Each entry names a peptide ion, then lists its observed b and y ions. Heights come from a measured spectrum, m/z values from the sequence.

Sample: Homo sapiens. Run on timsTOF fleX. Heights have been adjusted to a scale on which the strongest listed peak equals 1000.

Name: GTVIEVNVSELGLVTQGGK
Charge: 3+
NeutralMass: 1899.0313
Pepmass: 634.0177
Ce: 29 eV
Mz: [261.156, 501.285, 589.330, 599.340, 713.383, 759.436, 812.451, 872.520, 1088.595, 1187.663, 1301.706]
height: [555, 634, 109, 614, 228, 188, 218, 535, 505, 119, 1000]
label: ["y3", "y10++", "y6", "b6", "b7", "y8", "b8", "y9", "y11", "y12", "y13"]

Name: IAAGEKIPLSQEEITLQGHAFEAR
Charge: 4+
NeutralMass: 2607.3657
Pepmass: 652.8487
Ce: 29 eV
Mz: [256.166, 390.734, 394.196, 447.276, 458.225, 514.767, 554.822, 565.291, 570.325, 593.304, 621.833, 683.409, 686.354, 730.363, 750.876, 787.385, 858.421, 893.545, 914.963, 915.443, 963.489, 980.578, 1028.527, 1108.636, 1129.575, 1580.853]
height: [338, 519, 797, 707, 241, 1000, 308, 534, 188, 75, 571, 301, 684, 248, 511, 173, 391, 436, 286, 165, 602, 143, 256, 226, 316, 68]
label: ["b3", "b8++", "y7++", "b9++", "y8++", "y9++", "b11++", "y10++", "b6", "y5", "y11++", "b7", "y12++", "y6", "y13++", "y7", "y15++", "b9", "y16++", "y8", "y17++", "b10", "y9", "b11", "y10", "b15"]

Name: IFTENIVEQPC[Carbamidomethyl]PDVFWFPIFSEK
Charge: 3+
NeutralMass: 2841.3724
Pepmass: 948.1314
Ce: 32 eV
Mz: [261.160, 276.155, 363.187, 491.250, 510.256, 527.274, 600.808, 605.293, 718.377, 720.393, 756.382, 817.445, 836.397, 867.461, 884.924, 946.488, 948.953, 1013.474, 1053.540, 1063.009, 1074.547, 1200.609, 1241.093, 1299.677, 1331.630, 1511.757]
height: [519, 395, 59, 108, 395, 238, 222, 535, 908, 827, 1000, 476, 254, 741, 979, 476, 487, 400, 389, 243, 551, 281, 276, 324, 270, 141]
label: ["b2", "y2", "y3", "b4", "y4", "y8++", "y9++", "b5", "b6", "y6", "y12++", "b7", "y13++", "y7", "y14++", "b8", "y15++", "y16++", "y8", "y17++", "b9", "y9", "y20++", "y10", "b11", "y12"]